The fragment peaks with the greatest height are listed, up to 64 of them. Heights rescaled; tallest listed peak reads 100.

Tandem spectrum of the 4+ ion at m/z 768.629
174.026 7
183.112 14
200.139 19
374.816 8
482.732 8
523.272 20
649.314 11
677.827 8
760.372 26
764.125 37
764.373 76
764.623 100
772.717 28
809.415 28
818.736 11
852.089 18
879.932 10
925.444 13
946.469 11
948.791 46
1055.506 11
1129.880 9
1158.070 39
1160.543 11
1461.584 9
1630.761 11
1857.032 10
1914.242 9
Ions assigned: [(200.139, "a2"), (523.272, "y9(2+)"), (649.314, "y11(2+)"), (677.827, "y12(2+)"), (764.125, "parent-18(4+)"), (764.373, "parent-17(4+)"), (764.623, "parent-17(4+) iso1"), (809.415, "y7"), (879.932, "y15(2+)"), (946.469, "y8"), (948.791, "y26(3+)"), (1158.070, "y21(2+)"), (1630.761, "y14")]
Suggested sequence: QVAGYTHPTSGTIKFEGHDVHAEYASLR (prob. 90%)
Formula: C136H203N39O43
Calculated monoisotopic mass: 3070.4897 Da
Explained intensity: 69%
Bond coverage: 9 of 27

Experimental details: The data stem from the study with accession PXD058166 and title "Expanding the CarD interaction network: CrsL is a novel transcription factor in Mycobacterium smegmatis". The origin of the sample is Mycolicibacterium smegmatis. Anti-FLAG M2 resin immunoprecipitation from lysates, elution with 3x FLAG peptide, tryptic digestion; nanoLC on Acclaim PepMap100 50 cm column coupled to Orbitrap Fusion Lumos, label-free. Experimental condition: material: cells; genotype: ApeB-FLAG; treatment: anhydrotetracycline induction; dose: 10 ng/mL anhydrotetracycline; time: stationary phase (24 h); medium: Middlebrook 7H9 with 0.2% glycerol and 0.05% Tween 80; extract: anti-FLAG immunoprecipitation eluate. The proteins had been digested by trypsin. Spectra were recorded on Orbitrap Fusion Lumos using HCD fragmentation.